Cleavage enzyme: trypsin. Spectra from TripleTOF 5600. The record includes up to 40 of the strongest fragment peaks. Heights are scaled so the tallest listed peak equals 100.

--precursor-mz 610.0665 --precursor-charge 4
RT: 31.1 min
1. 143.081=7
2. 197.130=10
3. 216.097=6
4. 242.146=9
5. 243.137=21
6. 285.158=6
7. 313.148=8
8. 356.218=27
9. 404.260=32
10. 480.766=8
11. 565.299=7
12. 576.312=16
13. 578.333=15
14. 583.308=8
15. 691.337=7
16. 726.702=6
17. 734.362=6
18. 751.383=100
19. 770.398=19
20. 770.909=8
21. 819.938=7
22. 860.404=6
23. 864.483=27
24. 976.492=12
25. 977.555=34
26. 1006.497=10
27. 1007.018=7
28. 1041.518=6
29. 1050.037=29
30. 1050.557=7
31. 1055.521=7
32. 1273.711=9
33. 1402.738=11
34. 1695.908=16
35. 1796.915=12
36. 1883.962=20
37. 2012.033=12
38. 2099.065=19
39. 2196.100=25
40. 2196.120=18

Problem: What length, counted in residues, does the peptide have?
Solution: 24 residues in total.

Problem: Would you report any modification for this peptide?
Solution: No modifications to list.

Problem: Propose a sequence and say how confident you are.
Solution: AAVPSGASTGVHEALELRDGDKTR
Assignment confidence: very high
Other candidates: -

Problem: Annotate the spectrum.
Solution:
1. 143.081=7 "b2+"
2. 197.130=10 "internal VP"
3. 216.097=6 "internal SGA"
4. 242.146=9 "b3+"
5. 243.137=21 "internal LE"
6. 285.158=6 "unassigned"
7. 313.148=8 "unassigned"
8. 356.218=27 "internal LEL"
9. 404.260=32 "y3+"
10. 480.766=8 "y8++"
11. 565.299=7 "unassigned"
12. 576.312=16 "y5+"
13. 578.333=15 "unassigned"
14. 583.308=8 "unassigned"
15. 691.337=7 "y6+"
16. 726.702=6 "unassigned"
17. 734.362=6 "unassigned"
18. 751.383=100 "unassigned"
19. 770.398=19 "y13++"
20. 770.909=8 "unassigned"
21. 819.938=7 "y14++"
22. 860.404=6 "unassigned"
23. 864.483=27 "unassigned"
24. 976.492=12 "unassigned"
25. 977.555=34 "unassigned"
26. 1006.497=10 "y19++"
27. 1007.018=7 "unassigned"
28. 1041.518=6 "y20-NH3++"
29. 1050.037=29 "y20++"
30. 1050.557=7 "unassigned"
31. 1055.521=7 "unassigned"
32. 1273.711=9 "y11+"
33. 1402.738=11 "y12+"
34. 1695.908=16 "y15+"
35. 1796.915=12 "y16+"
36. 1883.962=20 "y17+"
37. 2012.033=12 "y19+"
38. 2099.065=19 "y20+"
39. 2196.100=25 "y21+"
40. 2196.120=18 "unassigned"

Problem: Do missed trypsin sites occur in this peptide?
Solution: The count is 2, after R18 and K22.

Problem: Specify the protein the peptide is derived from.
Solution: phosphopyruvate hydratase (A0A8C1ZA21), residues 33 to 56 (not unique: other genes encoding it, 19).